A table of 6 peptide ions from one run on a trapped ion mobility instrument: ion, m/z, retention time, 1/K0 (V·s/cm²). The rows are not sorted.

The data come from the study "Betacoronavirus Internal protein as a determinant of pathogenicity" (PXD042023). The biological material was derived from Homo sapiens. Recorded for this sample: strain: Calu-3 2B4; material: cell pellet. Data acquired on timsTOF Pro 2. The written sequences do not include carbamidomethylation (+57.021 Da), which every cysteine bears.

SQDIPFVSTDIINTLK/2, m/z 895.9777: 50.3 min, 1/K0 1.149
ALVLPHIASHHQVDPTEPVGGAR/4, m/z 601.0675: 30.3 min, 1/K0 0.909
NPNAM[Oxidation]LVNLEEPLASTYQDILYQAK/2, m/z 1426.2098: 52.7 min, 1/K0 1.422
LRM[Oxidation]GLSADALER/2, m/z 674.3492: 18.0 min, 1/K0 0.957
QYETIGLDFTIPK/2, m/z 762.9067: 46.1 min, 1/K0 1.016
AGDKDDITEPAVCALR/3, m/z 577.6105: 29.4 min, 1/K0 0.811